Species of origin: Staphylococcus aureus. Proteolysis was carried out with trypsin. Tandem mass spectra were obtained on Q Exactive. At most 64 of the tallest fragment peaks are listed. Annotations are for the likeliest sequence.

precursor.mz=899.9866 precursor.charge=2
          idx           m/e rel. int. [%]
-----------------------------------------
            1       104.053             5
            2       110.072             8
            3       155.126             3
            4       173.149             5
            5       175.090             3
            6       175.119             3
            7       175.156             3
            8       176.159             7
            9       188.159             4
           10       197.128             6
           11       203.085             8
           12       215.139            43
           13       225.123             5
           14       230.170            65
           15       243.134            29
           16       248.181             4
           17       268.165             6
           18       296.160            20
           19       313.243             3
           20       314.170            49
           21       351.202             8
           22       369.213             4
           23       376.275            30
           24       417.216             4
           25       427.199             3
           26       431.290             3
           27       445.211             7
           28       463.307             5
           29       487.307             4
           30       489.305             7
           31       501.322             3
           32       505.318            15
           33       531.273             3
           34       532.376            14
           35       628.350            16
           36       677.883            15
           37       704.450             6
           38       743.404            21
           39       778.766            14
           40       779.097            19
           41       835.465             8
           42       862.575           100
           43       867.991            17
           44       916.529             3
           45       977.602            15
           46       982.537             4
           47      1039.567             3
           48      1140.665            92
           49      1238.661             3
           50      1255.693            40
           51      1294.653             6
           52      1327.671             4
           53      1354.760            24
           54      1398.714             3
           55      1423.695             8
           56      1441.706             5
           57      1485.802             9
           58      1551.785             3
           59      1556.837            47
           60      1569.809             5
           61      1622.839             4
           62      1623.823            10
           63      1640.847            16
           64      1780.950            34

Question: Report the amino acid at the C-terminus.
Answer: K (lysine).

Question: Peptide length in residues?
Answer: 11 residues long.

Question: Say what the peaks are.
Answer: 376.28 y1 +K[+229.1629] | 505.32 y2 +E | 862.58 y3 +K[+229.1629] | 977.60 y4 +D | 1140.67 y5 +Y | 1255.69 y6 +D | 628.35 y6^2 | 1354.76 y7 +V | 677.88 y7^2 | 1485.80 y8 +M | 743.40 y8^2 | 1556.84 y9 +A | 835.47 y10^2 +I | 243.13 b2 +EI | 314.17 b3 +A | 445.21 b4 +M | 1294.65 b9 | 1423.70 b10 +E | 487.31 y2-H2O | 1238.66 y6-NH3 | 225.12 b2-H2O | 296.16 b3-H2O | 427.20 b4-H2O | 215.14 a2 | 417.22 a4 | 175.09 int. AM-CO | 203.09 int. AM | 104.05 immonium M | 230.17 intact tag

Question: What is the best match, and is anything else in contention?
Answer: EIAMVDYDK[+229.1629]EK[+229.1629]
P(correct): 0.99
Other candidates: none close

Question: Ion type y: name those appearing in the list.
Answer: y1, y2, y3, y4, y5, y6, y7, y8, y9 and y10.

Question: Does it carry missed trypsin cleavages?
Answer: The peptide has 1, after K9.

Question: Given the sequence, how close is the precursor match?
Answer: With a calculated m/z of 899.9867, the error comes to -0.1 ppm.

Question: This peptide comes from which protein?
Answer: DM13 domain-containing protein (ACR79_05695, Q83TG5), residues 103 to 113; number of other genes with the same peptide: 7.